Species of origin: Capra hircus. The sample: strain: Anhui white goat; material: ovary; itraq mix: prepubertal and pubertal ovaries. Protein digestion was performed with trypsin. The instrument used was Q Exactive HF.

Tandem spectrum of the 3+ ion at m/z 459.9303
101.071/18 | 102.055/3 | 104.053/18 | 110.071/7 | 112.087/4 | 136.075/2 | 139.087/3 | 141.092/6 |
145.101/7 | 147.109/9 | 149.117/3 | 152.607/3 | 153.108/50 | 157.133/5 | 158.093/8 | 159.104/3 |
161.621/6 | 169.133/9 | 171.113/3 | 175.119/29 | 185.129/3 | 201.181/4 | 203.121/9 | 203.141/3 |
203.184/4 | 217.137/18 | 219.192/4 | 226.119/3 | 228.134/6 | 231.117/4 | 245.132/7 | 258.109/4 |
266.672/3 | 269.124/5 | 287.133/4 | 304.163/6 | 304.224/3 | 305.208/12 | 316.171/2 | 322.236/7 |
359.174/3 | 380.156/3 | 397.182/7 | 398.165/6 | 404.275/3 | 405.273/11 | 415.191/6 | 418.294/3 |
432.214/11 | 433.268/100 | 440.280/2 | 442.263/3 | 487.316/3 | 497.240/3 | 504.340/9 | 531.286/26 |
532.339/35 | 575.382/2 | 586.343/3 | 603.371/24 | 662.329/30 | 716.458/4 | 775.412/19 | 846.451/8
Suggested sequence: [iTRAQ8plex]-QVALMVQER
Chance of being right: 0.99
Formula: C52[13C]7H104N17[15N]O17S; Intensity explained: 70%; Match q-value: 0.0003; Order not fixed by the main ion series: none
Peak annotations:
ion	m/z
immonium Q	101.071
immonium E	102.055
immonium M	104.053
immonium R-NH3	112.087
internal AL-CO	157.133
y1-NH3	158.093
internal VA	171.113
y1	175.119
internal AL	185.129
internal MV-CO	203.121
internal LM-CO	217.137
internal VQ	228.134
internal MV	231.117
internal LM	245.132
internal QE	258.109
y2-NH3	287.133
y2	304.163
internal ALM	316.171
internal MVQ	359.174
a1	405.273
y3-NH3	415.191
y3	432.214
b1	433.268
a2	504.340
y4	531.286
b2	532.339
a3	575.382
b3-NH3	586.343
b3	603.371
y5	662.329
b4	716.458
y6	775.412
y7	846.451